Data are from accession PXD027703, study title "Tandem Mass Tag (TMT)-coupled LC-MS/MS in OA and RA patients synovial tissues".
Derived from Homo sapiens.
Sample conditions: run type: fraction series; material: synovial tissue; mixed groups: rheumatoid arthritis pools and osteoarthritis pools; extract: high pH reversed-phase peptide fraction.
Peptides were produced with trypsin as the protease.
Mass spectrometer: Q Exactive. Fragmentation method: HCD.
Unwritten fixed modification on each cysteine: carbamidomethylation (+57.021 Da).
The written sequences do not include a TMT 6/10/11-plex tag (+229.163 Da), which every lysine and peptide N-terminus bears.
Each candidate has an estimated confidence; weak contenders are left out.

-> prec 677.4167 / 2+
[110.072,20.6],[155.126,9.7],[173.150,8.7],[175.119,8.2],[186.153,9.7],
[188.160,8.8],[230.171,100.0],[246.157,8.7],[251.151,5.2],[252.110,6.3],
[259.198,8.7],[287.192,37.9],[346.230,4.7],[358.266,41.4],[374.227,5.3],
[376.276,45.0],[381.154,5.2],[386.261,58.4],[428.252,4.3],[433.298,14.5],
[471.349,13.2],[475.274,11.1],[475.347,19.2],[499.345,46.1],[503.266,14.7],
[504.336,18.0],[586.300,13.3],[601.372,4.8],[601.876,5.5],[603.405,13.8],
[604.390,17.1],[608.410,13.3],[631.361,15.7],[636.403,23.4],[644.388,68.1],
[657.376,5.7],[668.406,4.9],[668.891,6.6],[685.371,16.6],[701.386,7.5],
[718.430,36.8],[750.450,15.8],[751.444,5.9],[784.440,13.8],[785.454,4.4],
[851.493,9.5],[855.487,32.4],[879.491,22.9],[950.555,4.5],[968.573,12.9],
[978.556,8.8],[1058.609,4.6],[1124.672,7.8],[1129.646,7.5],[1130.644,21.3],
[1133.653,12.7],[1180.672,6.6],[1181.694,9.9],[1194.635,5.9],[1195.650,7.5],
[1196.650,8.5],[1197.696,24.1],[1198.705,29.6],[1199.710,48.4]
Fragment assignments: 110.072 immonium H, 230.171 intact tag, 251.151 LH internal, 252.110 HN internal, 259.198 a1, 287.192 b1, 358.266 a2, 376.276 y1, 381.154 HNE internal, 386.261 b2, 428.252 y5++, 471.349 a3, 475.347 y2, 499.345 b3, 604.390 y3, 608.410 a4, 636.403 b4, 668.406 parent-H2O++, 718.430 y4, 750.450 b5, 851.493 a6, 855.487 y5, 879.491 b6, 950.555 y6-H2O, 968.573 y6, 978.556 b7
Ranked matches:
#1 GVLHNEVK | confident
Chemical formula: C55[13C]8H106N14[15N]2O16
Calculated mass: 1352.8182 Da
Bond coverage: 7 of 7
Residues whose order the peaks leave open: none